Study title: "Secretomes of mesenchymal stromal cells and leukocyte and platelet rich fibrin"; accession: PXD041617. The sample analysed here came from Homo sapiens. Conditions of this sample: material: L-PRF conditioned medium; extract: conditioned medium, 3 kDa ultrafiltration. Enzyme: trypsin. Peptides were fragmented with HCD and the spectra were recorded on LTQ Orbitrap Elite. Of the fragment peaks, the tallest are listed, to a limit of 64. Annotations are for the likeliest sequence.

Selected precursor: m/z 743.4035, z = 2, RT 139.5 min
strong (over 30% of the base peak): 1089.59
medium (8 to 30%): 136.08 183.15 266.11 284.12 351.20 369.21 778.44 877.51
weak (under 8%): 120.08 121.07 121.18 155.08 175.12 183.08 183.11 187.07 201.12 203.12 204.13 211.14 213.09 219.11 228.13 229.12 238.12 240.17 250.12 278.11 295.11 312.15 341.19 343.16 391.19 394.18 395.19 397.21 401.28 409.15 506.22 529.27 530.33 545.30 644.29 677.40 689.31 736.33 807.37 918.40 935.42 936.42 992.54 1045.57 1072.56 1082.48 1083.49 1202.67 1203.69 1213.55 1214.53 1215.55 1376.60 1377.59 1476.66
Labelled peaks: y1 +R (175.12); y3 +LL (401.28); y4 +E (530.33); y5 +F (677.40); y6 +T (778.44); y7 +V (877.51); y8 +D (992.54); y9 +P (1089.59); y9²⁺ (545.30); y10 +I (1202.67); b2 +EG (187.07); b3 +P (284.12); b4 +I (397.21); y9-NH3 (1072.56); b3-H2O (266.11); a4 (369.21); int(GP) (155.08); int(VT-H2O) (183.11); int(PI-CO) (183.15); int(VT) (201.12); int(PI) (211.14); int(PD) (213.09); int(PDV) (312.15); int(PDVTFE) (689.31); immonium F (120.08)
Plausible peptides:
* EGPIPDVTFELLR (0.99)
Formula: C68H108N16O21
Theoretical neutral mass: 1484.7875 Da
Precursor mass error: +3.3 ppm
Backbone bonds with an ion: 10 of 12
Protein match: Alpha-1B-glycoprotein (A1BG, P04217)
Residues: 424-436
Taxon: Homo sapiens
Termini: one end was not made by the enzyme
Stretches of unproven order: E1-G2